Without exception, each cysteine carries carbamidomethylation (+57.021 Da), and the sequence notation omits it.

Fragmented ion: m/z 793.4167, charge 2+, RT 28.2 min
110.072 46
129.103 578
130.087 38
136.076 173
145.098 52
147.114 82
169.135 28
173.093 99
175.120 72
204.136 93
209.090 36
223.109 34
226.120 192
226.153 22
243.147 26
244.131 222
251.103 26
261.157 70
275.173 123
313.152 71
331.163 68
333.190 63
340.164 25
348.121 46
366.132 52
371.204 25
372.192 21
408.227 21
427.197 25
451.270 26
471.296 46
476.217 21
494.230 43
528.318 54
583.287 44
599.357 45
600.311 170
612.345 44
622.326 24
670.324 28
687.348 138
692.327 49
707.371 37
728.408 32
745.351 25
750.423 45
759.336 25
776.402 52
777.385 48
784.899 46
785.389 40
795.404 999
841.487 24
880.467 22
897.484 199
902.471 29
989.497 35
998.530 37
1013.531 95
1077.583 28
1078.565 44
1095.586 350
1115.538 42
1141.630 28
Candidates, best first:
1. TAASNKGDIEAGPVAGK (99%)
Modified residues: none; Elemental formula: C66H112N20O25; Calculated mass: 1584.8107 Da; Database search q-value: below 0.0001; Precursor neutral mass: 1584.819 Da
Interpreted peaks: y1 at 147.11, y2 at 204.14, y3 at 275.17, y5 at 471.30, y6 at 528.32, y7 at 599.36, y9 at 841.49, y11 at 1013.53, y12 at 1141.63, y15 2+ at 707.37, b2 at 173.09, b3 at 244.13, b4 at 331.16, b8 at 745.35, b12 at 1115.54, y1-H2O at 129.10, y1-NH3 at 130.09, b3-H2O at 226.12, b4-H2O at 313.15, b5-H2O at 427.20, a2 at 145.10, prec-NH3 2+ at 784.90

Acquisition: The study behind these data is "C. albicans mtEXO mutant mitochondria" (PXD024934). Organism: Candida albicans. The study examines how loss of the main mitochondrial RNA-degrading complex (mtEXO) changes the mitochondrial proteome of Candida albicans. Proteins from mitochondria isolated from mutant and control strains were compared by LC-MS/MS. Sample conditions: material: isolated mitochondria; extract: FASP trypsin digest. The peptides result from digestion with trypsin. Recorded with HCD fragmentation (instrument: LTQ Orbitrap Elite).